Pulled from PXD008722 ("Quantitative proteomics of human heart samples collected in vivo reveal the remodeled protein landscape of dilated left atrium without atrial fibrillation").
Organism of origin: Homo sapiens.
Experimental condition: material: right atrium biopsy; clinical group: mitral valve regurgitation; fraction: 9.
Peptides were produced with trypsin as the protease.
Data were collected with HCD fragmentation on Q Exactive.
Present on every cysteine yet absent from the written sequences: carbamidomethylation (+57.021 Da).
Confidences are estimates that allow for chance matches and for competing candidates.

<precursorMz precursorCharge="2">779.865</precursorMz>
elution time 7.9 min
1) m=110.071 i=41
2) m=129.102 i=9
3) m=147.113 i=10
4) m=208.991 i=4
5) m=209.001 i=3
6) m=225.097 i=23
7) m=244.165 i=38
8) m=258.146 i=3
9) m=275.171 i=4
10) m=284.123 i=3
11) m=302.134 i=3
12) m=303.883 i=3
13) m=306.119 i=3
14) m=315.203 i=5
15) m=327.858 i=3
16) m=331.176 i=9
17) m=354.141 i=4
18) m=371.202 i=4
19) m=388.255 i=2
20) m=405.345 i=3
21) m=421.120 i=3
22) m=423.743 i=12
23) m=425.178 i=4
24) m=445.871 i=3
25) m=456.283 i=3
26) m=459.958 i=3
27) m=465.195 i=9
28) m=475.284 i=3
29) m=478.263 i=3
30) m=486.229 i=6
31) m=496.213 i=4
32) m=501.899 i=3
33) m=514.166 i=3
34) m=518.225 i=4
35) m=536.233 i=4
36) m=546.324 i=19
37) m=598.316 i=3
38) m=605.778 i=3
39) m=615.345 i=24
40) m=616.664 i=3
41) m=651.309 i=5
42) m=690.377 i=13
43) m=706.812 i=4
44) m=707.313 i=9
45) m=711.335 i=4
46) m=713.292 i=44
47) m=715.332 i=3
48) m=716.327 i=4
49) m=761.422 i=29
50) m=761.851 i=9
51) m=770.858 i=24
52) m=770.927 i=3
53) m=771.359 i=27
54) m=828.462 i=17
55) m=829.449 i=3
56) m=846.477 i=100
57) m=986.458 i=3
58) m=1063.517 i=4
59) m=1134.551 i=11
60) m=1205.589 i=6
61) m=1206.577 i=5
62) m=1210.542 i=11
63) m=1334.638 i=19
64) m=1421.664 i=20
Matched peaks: {"y_1 +K": 147.113, "y_8": 1063.517, "y_9 +A": 1134.551, "y_10 +A": 1205.589, "y_11 +E": 1334.638, "y_12 +S": 1421.664, "y_12^2": 711.335, "b_2 +HS": 225.097, "b_3 +E": 354.141, "b_4 +A": 425.178, "b_5 +A": 496.213, "b_11": 1210.542, "b_11^2": 605.778, "b_12^2 +W[Oxidation]": 706.812, "y_1-H2O": 129.102, "y_2-H2O": 331.176, "parent-H2O^2": 770.858, "parent-NH3^2": 771.359, "imm. H": 110.071}
What it could be:
  HSEAATAQREEW[Oxidation]K (prob. 90%)
Formula: C65H99N21O24
Cleavages seen: 7 of 12
Order not fixed by the main ion series: T6-E11